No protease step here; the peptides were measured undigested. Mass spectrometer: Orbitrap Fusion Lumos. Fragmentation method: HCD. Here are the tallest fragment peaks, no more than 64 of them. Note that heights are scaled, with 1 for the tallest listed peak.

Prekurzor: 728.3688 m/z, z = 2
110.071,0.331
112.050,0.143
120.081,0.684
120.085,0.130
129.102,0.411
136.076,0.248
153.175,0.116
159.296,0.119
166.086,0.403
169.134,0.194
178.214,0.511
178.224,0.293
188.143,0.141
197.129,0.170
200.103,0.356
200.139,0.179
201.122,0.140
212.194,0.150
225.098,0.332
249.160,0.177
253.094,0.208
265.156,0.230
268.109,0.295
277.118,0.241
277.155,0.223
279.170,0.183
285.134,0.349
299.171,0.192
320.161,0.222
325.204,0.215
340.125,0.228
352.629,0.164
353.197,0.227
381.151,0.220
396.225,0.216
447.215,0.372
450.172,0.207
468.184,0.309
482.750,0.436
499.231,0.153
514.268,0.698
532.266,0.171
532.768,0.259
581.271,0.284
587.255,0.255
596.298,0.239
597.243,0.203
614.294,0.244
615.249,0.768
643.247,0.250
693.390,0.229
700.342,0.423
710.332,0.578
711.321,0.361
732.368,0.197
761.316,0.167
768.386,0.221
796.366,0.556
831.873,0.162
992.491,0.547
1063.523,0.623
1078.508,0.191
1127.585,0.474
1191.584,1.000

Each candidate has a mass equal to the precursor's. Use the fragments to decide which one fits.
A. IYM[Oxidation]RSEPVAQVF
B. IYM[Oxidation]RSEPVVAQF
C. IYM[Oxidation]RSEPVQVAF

Answer: A

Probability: 0.99
Explained peaks: b10 (1191.58), F immonium (120.08), b9 (1063.52), b6 (796.37), b8 (992.49), b10-CH4SO (1127.59), y1 (166.09), b7^2 (447.22), Y immonium (136.08), b10^2 (596.30), y2 (265.16), b2 (277.16), int(PVAQ) (396.23), b6-CH4SO (732.37), int(VAQ) (299.17), a2 (249.16), b9^2 (532.27)